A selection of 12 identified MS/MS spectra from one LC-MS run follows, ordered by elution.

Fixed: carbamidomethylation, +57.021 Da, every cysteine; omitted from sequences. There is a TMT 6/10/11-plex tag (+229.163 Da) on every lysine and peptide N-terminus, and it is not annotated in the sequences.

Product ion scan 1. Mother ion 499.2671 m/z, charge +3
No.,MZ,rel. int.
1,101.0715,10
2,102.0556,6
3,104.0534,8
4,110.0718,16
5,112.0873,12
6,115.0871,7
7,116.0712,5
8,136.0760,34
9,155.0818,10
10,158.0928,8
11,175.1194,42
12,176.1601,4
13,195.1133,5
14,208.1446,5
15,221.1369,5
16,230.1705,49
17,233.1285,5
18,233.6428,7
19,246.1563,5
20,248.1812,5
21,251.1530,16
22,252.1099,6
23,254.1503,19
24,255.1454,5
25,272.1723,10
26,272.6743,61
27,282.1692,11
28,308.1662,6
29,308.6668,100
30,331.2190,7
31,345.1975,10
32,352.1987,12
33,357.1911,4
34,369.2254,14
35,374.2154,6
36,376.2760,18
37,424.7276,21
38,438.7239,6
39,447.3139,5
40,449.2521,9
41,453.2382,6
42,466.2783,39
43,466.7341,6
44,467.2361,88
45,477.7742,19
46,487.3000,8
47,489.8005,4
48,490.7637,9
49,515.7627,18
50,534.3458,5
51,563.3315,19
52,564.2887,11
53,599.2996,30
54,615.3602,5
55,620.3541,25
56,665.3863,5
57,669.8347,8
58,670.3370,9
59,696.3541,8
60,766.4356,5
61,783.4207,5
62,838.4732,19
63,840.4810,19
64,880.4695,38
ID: DRDPYGPPPPR
Est. probability: 99%
Alternatives: nothing close
Chemical formula: C64[13C]4H103N18[15N]O19
Theoretical neutral mass: 1494.7782 Da
Matched intensity: 64%
Bonds covered: 10 of 10
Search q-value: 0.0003
Annotated peaks:
b3++	308.6668
b6++	467.2361
whole tag	230.1705
y1+	175.1194
y4+	466.2783
y8+	880.4695
immonium Y	136.0760
b3-NH3+	599.2996
y6+	620.3541
y5+	563.3315
b7++	515.7627
b2++	251.1530
y3+	369.2254
immonium R-NH3	112.0873
y3-NH3+	352.1987
y5++	282.1692
b8++	564.2887
b1+	345.1975
y2+	272.1723
internal-GP	155.0818
y4-NH3+	449.2521
b4-NH3+	696.3541
y1-NH3+	158.0928
y4++	233.6428
b5++	438.7239
internal-PP	195.1133
y2-NH3+	255.1454
y7+	783.4207
b4++	357.1911

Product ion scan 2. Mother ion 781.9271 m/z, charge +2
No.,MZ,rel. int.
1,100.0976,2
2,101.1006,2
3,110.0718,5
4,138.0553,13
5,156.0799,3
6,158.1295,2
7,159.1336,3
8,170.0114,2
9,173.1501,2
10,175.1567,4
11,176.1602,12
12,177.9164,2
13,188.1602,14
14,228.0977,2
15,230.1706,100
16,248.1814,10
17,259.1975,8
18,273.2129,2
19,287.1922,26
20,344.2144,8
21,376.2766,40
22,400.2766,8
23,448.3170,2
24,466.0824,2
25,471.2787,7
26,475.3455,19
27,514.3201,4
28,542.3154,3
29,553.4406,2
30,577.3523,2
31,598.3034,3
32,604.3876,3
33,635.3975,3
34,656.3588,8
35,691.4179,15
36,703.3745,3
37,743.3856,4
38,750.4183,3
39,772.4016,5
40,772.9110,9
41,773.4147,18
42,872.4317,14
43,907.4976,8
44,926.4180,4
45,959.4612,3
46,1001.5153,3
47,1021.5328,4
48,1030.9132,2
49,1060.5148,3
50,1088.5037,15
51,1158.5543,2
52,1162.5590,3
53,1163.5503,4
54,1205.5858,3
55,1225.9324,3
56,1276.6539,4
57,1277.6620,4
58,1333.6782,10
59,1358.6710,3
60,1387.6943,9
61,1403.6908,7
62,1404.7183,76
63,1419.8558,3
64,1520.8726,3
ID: GPSANSESEVK
Est. probability: 99%
Alternatives: nothing close
Chemical formula: C60[13C]8H113N15[15N]2O24
Theoretical neutral mass: 1561.8353 Da
Matched intensity: 55%
Bonds covered: 9 of 10
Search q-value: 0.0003
Annotated peaks:
whole tag	230.1706
y1+	376.2766
b1+	287.1922
y2+	475.3455
precursor-NH3++	773.4147
y4+	691.4179
b9+	1088.5037
b7+	872.4317
precursor-H2O++	772.9110
b5+	656.3588
a1+	259.1975
y6+	907.4976
b3+	471.2787
y7+	1021.5328
b6+	743.3856
a4+	514.3201
y10+ isotope	1277.6620
y10+	1276.6539
b4+	542.3154
y3+	604.3876
b8+	959.4612
a9+	1060.5148

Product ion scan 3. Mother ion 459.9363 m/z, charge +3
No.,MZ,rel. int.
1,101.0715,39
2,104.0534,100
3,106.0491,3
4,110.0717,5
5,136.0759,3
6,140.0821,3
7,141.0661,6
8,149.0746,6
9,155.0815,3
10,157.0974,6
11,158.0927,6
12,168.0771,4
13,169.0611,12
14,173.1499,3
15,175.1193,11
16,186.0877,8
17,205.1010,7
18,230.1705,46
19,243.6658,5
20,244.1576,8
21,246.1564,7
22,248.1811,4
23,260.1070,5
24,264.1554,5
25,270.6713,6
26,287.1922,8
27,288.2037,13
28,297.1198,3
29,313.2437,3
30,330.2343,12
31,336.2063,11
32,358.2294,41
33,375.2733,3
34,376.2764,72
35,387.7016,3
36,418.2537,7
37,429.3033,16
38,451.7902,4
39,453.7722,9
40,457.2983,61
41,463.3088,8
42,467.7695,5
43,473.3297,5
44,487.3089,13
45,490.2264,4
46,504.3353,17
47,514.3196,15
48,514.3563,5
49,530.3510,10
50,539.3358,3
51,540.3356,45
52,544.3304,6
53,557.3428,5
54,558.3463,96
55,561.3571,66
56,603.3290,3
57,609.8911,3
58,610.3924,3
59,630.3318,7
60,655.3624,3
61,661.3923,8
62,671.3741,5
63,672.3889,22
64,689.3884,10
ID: GAVTMQGQK
Est. probability: 99%
Alternatives: nothing close
Chemical formula: C53[13C]8H106N14[15N]2O17S
Theoretical neutral mass: 1376.7852 Da
Matched intensity: 76%
Bonds covered: 8 of 8
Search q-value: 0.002
Annotated peaks:
immonium M	104.0534
b4+	558.3463
y1+	376.2764
y3+	561.3571
b3+	457.2983
whole tag	230.1705
b4-H2O+	540.3356
b2+	358.2294
immonium Q	101.0715
y4-NH3+	672.3889
y2+	504.3353
a3+	429.3033
y2-NH3+	487.3089
a2+	330.2343
a4+	530.3510
b5+	689.3884
b1+	287.1922
internal-QG	186.0877
y2-NH3++	244.1576
a5+	661.3923
y3-NH3+	544.3304
internal-QG-CO	158.0927
internal-MQ	260.1070
b5-H2O+	671.3741

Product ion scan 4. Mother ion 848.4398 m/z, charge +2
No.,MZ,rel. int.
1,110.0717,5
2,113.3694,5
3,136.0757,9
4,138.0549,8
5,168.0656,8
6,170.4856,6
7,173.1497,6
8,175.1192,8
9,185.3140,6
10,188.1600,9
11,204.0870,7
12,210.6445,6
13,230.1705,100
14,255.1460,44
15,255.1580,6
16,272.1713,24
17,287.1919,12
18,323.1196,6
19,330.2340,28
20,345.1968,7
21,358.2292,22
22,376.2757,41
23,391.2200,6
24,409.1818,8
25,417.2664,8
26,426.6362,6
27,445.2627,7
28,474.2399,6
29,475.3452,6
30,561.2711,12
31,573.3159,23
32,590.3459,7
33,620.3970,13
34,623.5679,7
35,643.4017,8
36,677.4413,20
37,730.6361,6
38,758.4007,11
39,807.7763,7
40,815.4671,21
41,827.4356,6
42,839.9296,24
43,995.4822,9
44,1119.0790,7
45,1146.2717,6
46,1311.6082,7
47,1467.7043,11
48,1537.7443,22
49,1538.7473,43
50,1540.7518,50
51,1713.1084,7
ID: GASQQGMTTYGLPR
Est. probability: 99%
Alternatives: nothing close
Chemical formula: C69[13C]4H119N20[15N]O23S
Theoretical neutral mass: 1694.8613 Da
Matched intensity: 44%
Bonds covered: 8 of 13
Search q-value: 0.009
Annotated peaks:
whole tag	230.1705
y2-NH3+	255.1460
a2+	330.2340
y2+	272.1713
precursor-NH3++	839.9296
b4+	573.3159
b2+	358.2292
b1+	287.1919
b6+	758.4007
immonium Y	136.0757
y1+	175.1192
a3+	417.2664
b11+	1311.6082
b3+	445.2627

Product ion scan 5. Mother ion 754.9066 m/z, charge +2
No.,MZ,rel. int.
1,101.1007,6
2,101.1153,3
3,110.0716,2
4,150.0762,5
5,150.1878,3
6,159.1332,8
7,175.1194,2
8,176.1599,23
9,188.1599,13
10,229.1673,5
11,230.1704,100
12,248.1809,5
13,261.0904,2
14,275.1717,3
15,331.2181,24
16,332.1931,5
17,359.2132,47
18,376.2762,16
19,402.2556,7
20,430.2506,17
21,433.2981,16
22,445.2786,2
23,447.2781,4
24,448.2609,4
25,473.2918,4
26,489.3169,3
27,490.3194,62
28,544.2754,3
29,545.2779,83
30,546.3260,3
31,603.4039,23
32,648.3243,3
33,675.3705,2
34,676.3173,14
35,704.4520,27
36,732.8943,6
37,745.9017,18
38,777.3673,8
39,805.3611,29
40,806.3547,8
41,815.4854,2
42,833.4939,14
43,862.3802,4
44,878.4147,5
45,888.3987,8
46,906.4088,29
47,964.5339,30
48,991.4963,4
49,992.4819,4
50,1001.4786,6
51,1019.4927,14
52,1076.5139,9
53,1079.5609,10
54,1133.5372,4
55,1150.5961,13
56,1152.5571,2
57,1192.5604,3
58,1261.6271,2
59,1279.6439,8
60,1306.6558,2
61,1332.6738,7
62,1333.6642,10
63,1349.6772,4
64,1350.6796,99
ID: EADMETIGGK
Est. probability: 99%
Alternatives: nothing close
Chemical formula: C58[13C]8H111N13[15N]2O22S
Theoretical neutral mass: 1507.7958 Da
Matched intensity: 71%
Bonds covered: 9 of 9
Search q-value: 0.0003
Annotated peaks:
whole tag	230.1704
b3+	545.2779
y3+	490.3194
b1+	359.2132
y7+	964.5339
b5+	805.3611
b6+	906.4088
y5+	704.4520
a1+	331.2181
y4+	603.4039
precursor-H2O++	745.9017
b2+	430.2506
y1+	376.2762
y2+	433.2981
b7+	1019.4927
y6+	833.4939
b4+	676.3173
y9+	1150.5961
y8+	1079.5609
b8+	1076.5139
b6-H2O+	888.3987
a5+	777.3673
a2+	402.2556
b7-H2O+	1001.4786
a6+	878.4147
b9+	1133.5372
a7+	991.4963
y3-NH3+	473.2918
a4+	648.3243
y6-H2O+	815.4854
internal-ME	261.0904

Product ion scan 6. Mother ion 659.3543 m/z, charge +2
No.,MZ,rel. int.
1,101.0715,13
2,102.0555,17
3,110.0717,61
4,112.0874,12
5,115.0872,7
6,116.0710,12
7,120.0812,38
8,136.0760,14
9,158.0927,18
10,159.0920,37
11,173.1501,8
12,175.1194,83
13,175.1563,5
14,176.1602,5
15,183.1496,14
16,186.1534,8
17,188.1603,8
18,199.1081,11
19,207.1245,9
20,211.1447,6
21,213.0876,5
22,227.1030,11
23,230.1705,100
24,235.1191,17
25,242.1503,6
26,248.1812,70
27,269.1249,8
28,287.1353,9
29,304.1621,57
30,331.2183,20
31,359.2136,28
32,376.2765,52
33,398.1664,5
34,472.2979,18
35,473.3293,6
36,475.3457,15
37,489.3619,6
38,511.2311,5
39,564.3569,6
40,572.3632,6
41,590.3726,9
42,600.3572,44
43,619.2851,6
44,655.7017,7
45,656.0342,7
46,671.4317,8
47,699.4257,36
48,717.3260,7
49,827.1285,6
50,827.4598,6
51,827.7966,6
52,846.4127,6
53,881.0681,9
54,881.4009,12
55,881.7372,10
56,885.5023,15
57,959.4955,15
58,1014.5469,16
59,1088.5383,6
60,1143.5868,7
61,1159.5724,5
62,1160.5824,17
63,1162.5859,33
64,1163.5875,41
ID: ELQVWEER
Est. probability: 99%
Alternatives: nothing close
Chemical formula: C56[13C]4H93N14[15N]O18
Theoretical neutral mass: 1316.6928 Da
Matched intensity: 49%
Bonds covered: 7 of 7
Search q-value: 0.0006
Annotated peaks:
whole tag	230.1705
y1+	175.1194
y2+	304.1621
b3+	600.3572
immonium W	159.0920
b4+	699.4257
b1+	359.2136
a1+	331.2183
y1-NH3+	158.0927
b2+	472.2979
immonium E	102.0555
b6+	1014.5469
b5+	885.5023
y7+	959.4955
immonium Q	101.0715
immonium R-NH3	112.0874
y2-NH3+	287.1353
a4+	671.4317
b7+	1143.5868
a3+	572.3632
y6+	846.4127
y4+	619.2851

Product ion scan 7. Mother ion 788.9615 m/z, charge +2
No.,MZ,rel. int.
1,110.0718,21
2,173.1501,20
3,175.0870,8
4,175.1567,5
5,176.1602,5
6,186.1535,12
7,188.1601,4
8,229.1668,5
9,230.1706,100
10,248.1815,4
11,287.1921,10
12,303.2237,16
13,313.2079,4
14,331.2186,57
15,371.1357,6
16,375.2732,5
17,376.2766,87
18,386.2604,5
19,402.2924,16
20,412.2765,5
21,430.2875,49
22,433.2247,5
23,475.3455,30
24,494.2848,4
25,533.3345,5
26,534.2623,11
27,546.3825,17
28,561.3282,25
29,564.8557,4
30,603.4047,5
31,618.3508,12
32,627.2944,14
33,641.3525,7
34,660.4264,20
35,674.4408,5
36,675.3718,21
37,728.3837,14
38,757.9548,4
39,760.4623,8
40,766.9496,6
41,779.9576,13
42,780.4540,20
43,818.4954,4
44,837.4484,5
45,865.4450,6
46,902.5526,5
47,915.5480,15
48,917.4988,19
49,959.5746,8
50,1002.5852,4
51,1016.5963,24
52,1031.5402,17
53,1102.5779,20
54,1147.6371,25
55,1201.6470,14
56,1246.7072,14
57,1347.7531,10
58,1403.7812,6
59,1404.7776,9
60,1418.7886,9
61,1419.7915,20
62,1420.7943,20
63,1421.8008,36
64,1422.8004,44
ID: TVMGGLENAVK
Est. probability: 99%
Alternatives: nothing close
Chemical formula: C63[13C]8H123N15[15N]2O20S
Theoretical neutral mass: 1575.9060 Da
Matched intensity: 62%
Bonds covered: 9 of 10
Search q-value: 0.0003
Annotated peaks:
whole tag	230.1706
y1+	376.2766
b1+	331.2186
b2+	430.2875
y2+	475.3455
b3+	561.3282
y9+	1147.6371
y8+	1016.5963
b5+	675.3718
b9+	1102.5779
y4+	660.4264
precursor-NH3++	780.4540
b7+	917.4988
b8+	1031.5402
y3+	546.3825
a1+	303.2237
a2+	402.2924
b10+	1201.6470
y10+	1246.7072
precursor-H2O++	779.9576
b4+	618.3508
y7+	959.5746
b2-H2O+	412.2765
a3+	533.3345
y6+	902.5526

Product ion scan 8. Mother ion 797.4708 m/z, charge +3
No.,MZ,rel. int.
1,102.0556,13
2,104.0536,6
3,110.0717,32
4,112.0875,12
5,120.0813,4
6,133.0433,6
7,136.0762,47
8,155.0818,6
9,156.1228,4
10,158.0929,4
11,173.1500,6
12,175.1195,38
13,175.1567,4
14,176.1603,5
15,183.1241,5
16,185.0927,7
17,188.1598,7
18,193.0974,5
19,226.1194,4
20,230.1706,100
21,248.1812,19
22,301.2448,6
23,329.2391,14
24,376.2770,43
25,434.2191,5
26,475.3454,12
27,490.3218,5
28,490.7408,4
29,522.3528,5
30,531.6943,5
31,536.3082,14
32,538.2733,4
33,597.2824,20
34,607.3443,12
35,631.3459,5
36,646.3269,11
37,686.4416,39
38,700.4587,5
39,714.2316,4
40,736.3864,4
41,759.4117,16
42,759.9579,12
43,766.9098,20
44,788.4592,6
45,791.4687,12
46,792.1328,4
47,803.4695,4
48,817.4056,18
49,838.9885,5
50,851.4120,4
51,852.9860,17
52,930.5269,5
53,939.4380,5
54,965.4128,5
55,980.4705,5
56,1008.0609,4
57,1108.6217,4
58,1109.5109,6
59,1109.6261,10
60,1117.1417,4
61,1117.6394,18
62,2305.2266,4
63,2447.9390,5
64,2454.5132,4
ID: TGEEIIGTVSMKPNVK
Est. probability: 90%
Alternatives: nothing close
Chemical formula: C97[13C]12H187N22[15N]3O31S
Theoretical neutral mass: 2389.3859 Da
Matched intensity: 39%
Bonds covered: 7 of 15
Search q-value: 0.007
Annotated peaks:
whole tag	230.1706
y1+	376.2770
y4+	686.4416
b12++	852.9860
b5+	759.4117
immonium E	102.0556
precursor-H2O+++	791.4687
y2+	475.3454
y10++	759.9579
b4+	646.3269
immonium M	104.0536
y5++	522.3528
b15++	1008.0609

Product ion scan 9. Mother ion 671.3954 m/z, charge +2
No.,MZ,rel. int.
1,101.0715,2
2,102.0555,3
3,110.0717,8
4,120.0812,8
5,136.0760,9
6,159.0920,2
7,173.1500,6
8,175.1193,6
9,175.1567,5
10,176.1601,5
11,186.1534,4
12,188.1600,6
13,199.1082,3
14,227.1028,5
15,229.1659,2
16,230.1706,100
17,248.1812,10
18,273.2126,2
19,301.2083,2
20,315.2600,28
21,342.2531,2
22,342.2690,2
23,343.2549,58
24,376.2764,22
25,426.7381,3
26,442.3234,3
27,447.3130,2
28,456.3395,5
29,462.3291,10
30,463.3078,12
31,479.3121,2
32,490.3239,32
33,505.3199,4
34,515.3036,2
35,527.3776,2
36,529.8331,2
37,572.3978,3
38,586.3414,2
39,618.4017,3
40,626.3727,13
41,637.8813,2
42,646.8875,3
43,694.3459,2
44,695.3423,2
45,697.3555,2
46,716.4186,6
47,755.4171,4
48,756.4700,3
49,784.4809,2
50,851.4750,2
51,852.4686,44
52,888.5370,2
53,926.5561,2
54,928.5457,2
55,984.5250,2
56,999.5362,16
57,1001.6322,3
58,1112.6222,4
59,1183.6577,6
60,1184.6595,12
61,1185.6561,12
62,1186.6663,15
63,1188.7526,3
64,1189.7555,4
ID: LFPEYSK
Est. probability: 99%
Alternatives: nothing close
Chemical formula: C59[13C]8H102N10[15N]2O16
Theoretical neutral mass: 1340.7746 Da
Matched intensity: 68%
Bonds covered: 6 of 6
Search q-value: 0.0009
Annotated peaks:
whole tag	230.1706
b1+	343.2549
y5+	852.4686
b2+	490.3239
a1+	315.2600
y1+	376.2764
y6+	999.5362
y3+	626.3727
y2+	463.3078
a2+	462.3291
immonium Y	136.0760
immonium F	120.0812
b4+	716.4186
internal-PE	227.1028
y4+	755.4171
immonium E	102.0555
y5++	426.7381
internal-PE-CO	199.1082

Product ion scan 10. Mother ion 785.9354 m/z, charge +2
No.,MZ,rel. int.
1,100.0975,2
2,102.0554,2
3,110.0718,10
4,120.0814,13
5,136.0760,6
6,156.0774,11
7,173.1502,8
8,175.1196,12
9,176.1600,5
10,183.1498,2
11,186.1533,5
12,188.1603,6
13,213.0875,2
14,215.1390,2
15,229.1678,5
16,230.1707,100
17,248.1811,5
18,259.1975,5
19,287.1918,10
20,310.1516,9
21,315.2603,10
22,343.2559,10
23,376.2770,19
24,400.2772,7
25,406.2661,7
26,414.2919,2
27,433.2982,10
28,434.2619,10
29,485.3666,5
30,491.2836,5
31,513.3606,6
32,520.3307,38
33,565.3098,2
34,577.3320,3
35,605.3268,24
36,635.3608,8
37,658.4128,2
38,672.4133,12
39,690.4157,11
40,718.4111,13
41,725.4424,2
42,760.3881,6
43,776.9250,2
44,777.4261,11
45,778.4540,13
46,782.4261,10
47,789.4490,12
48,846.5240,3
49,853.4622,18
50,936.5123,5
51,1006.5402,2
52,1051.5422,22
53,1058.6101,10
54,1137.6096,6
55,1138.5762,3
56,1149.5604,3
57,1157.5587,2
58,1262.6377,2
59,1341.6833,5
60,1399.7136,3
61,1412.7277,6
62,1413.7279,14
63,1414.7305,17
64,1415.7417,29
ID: GFGNIAFDSGK
Est. probability: 99%
Alternatives: nothing close
Chemical formula: C66[13C]8H113N15[15N]2O20
Theoretical neutral mass: 1569.8557 Da
Matched intensity: 58%
Bonds covered: 10 of 10
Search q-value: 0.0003
Annotated peaks:
whole tag	230.1707
y3+	520.3307
b4+	605.3268
b8+	1051.5422
y1+	376.2770
y6+	853.4622
immonium F	120.0814
b5+	718.4111
b6+	789.4490
precursor-NH3++	777.4261
a5+	690.4157
b1+	287.1918
b2+	434.2619
y2+	433.2982
y5+	782.4261
y4+	635.3608
a2+	406.2661
y9+	1137.6096
b3+	491.2836
b7+	936.5123
a1+	259.1975
b9+	1138.5762
a4+	577.3320
precursor-H2O++	776.9250

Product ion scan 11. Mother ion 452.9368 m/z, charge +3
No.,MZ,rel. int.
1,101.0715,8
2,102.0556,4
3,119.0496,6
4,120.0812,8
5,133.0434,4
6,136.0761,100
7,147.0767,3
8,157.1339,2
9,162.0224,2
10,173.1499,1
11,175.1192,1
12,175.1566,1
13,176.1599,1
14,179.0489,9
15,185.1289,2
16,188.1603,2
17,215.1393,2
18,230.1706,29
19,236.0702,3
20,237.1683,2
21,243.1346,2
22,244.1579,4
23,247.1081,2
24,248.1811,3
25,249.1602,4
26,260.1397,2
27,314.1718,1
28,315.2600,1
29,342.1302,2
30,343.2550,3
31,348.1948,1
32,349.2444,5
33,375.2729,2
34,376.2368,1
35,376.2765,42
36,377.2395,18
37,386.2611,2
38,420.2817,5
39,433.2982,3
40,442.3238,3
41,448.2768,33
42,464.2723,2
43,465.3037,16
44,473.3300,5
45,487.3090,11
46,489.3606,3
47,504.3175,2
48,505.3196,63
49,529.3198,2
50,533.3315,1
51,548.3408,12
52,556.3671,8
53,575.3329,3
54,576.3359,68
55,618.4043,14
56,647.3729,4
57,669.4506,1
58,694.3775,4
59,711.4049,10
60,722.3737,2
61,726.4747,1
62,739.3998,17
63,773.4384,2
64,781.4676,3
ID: FAQYLEK
Est. probability: 99%
Alternatives: nothing close
Chemical formula: C59[13C]8H103N11[15N]2O16
Theoretical neutral mass: 1355.7855 Da
Matched intensity: 79%
Bonds covered: 6 of 6
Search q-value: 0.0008
Annotated peaks:
immonium Y	136.0761
b3+	576.3359
y2+	505.3196
y1+	376.2765
b2+	448.2768
whole tag	230.1706
b1+	377.2395
b4+	739.3998
y3+	618.4043
a3+	548.3408
y2-H2O+	487.3090
a4+	711.4049
immonium Q	101.0715
immonium F	120.0812
a2+	420.2817
a1+	349.2444
immonium E	102.0556
y2-H2O++	244.1579
y4+	781.4676
internal-LE-CO	215.1393
internal-LE	243.1346
b4-NH3+	722.3737

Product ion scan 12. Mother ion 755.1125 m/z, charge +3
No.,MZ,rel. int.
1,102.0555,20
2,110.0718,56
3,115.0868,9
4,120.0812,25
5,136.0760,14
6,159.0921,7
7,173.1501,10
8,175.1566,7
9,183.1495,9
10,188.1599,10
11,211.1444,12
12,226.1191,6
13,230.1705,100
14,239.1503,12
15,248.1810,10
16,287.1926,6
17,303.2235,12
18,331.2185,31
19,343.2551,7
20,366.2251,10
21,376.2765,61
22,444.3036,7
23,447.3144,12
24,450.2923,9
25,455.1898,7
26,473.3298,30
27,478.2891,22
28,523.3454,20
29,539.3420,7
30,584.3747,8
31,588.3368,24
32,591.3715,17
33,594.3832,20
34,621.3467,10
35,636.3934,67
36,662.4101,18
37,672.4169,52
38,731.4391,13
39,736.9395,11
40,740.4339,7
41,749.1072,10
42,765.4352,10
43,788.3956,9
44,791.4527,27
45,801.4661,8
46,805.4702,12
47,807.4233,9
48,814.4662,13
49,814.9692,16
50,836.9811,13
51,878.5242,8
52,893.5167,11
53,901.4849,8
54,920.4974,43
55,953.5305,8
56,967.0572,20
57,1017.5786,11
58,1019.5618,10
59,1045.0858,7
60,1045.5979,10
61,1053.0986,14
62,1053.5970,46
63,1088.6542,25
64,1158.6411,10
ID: TFLAEEVRPLLEPYK
Est. probability: 99%
Alternatives: nothing close
Chemical formula: C101[13C]8H173N21[15N]2O28
Theoretical neutral mass: 2262.3030 Da
Matched intensity: 65%
Bonds covered: 13 of 14
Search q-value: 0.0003
Annotated peaks:
whole tag	230.1705
y3+	636.3934
y1+	376.2765
y9++	672.4169
b6+	920.4974
b1+	331.2185
b5+	791.4527
y7+	1088.6542
immonium F	120.0812
b8++	588.3368
b2+	478.2891
immonium E	102.0555
y14++	967.0572
b4+	662.4101
b3+	591.3715
b12++ isotope	814.9692
immonium Y	136.0760
b12++	814.4662
y12++	836.9811
a1+	303.2235
internal-PL	211.1444
b12-H2O++	805.4702
y10++	736.9395
y13++	893.5167
b7+	1019.5618
y4+	765.4352
precursor-H2O+++	749.1072
b8-NH3+	1158.6411
internal-PL-CO	183.1495
a2+	450.2923
y5+	878.5242
y11++	801.4661
y2+	539.3420

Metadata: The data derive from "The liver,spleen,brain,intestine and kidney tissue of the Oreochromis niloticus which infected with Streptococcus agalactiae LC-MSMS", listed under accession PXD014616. The sample originates from Oreochromis niloticus niloticus. Tissue lysis in urea/SDS, reduction, alkylation, trypsin digestion, TMT labelling, pooling, high-pH reversed-phase fractionation, then nanoLC C18 with Q Exactive MS/MS (m/z 350-1300). For digestion, trypsin was used. Instrument: Q Exactive (fragmentation by HCD).